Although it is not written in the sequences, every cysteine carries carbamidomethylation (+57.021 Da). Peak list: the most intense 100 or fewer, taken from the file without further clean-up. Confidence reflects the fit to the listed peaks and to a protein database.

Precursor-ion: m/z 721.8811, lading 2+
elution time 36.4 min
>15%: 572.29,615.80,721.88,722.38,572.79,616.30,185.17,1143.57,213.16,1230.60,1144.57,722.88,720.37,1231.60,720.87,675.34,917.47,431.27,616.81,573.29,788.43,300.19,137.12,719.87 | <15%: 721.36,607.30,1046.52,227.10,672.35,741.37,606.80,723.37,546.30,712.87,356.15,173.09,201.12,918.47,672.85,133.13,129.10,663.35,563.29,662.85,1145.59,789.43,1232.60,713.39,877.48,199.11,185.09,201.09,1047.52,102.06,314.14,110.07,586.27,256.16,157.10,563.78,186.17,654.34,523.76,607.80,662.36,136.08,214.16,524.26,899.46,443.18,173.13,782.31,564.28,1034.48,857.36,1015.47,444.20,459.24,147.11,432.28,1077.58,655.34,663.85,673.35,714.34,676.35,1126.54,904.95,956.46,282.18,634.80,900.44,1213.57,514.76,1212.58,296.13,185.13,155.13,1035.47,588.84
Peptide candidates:
#1 VLSPEELEDRQK [99%]
Modified residues: none; Elemental formula: C61H103N17O23; Theoretical neutral mass: 1441.7413 Da; Matched intensity: 81%; Protein's organism: Homo sapiens; Measured neutral mass: 1441.748 Da
Marked peaks:
mz,ion
102.06,immonium E
129.10,y1-H2O
147.11,y1
157.10,SP-CO internal
173.13,LS-CO internal
185.09,SP internal
185.17,a2
186.17,a2 13C
199.11,PE-CO internal
201.12,LS internal
213.16,b2
214.16,b2 13C
227.10,PE internal
282.18,b3-H2O
296.13,SPE-H2O internal
300.19,b3
314.14,SPE internal
356.15,PEE internal
431.27,y3
432.28,y3 13C
443.18,SPEE internal
459.24,y7^2
514.76,y8-H2O^2
523.76,y8^2
524.26,y8^2 13C
546.30,y4
563.29,y9-H2O^2
563.78,y9-NH3^2
564.28,y9-NH3^2 13C
572.29,y9^2
572.79,y9^2 13C
573.29,y9^2 13C2
606.80,y10-H2O^2
607.30,y10-H2O^2 13C
607.80,y10-H2O^2 13C2
615.80,y10^2
616.30,y10^2 13C
616.81,y10^2 13C2
672.35,y11^2
672.85,y11^2 13C
673.35,y11^2 13C2
675.34,y5
676.35,y5 13C
712.87,precursor-H2O^2
721.88,precursor^2
722.38,precursor^2 13C
722.88,precursor^2 13C2
723.37,precursor^2 13C3
788.43,y6
789.43,y6 13C
899.46,y7-H2O
900.44,y7-NH3
917.47,y7
918.47,y7 13C
1046.52,y8
1047.52,y8 13C
1126.54,y9-NH3
1143.57,y9
1144.57,y9 13C
1212.58,y10-H2O
1213.57,y10-NH3
1230.60,y10
1231.60,y10 13C
1232.60,y10 13C2

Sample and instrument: organism=Homo sapiens. The digesting enzyme was trypsin. Note that fragmentation was by HCD.